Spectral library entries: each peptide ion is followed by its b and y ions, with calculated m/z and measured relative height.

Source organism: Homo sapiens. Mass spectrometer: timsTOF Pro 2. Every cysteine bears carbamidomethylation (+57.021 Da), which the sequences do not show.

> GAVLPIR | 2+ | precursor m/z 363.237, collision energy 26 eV
```text
228.134:33 b3
288.203:18 y2
385.256:100 y3
498.340:54 y4
597.408:72 y5
```

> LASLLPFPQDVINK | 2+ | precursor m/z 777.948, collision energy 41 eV
```text
272.160:11 b3
374.240:16 y3
385.245:16 b4
473.308:7 y4
498.329:13 b5
588.335:30 y5
595.381:6 b6
716.394:14 y6
742.450:7 b7
813.446:100 y7
960.515:14 y8
967.561:6 b9
1057.568:94 y9
1082.588:9 b10
1170.652:13 y10
1283.736:12 y11
1294.741:5 b12
1370.768:5 y12
```

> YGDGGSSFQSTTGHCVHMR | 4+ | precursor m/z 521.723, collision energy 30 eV
```text
306.159:68 y2
336.119:51 b3
420.192:65 y6^2+
443.218:75 y3
448.703:54 y7^2+
499.226:100 y8^2+
542.287:56 y4
549.750:33 y9^2+
593.266:86 y10^2+
657.296:71 y11^2+
702.317:77 y5
730.830:67 y12^2+
774.346:7 y13^2+
839.376:44 y6
896.398:29 y7
997.445:31 y8
1185.525:31 y10
```

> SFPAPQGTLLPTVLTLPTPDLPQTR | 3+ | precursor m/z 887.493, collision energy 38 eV
```text
403.198:46 b4
501.278:73 y4
512.775:100 y9^2+
569.317:51 y10^2+
614.362:56 y5
628.309:75 b6
729.389:94 y6
786.378:52 b8
826.442:53 y7
899.462:34 b9
1012.546:44 b10
1024.542:60 y9
1129.641:45 y21^2+
1238.674:44 y11
1309.715:24 b13
1523.847:40 b15
```

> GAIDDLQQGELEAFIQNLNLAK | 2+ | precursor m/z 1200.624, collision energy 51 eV
```text
445.277:30 y4
472.204:44 b5
558.361:52 y5
672.404:44 y6
713.346:100 b7
800.462:57 y7
841.405:64 b8
898.427:25 b9
1060.615:33 y9
1140.553:48 b11
1487.701:25 b14
```

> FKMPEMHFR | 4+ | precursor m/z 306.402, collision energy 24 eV
```text
276.171:66 b2
322.187:61 y2
407.211:44 b3
408.695:100 y6^2+
459.246:32 y3
590.287:97 y4
719.329:52 y5
816.382:55 y6
```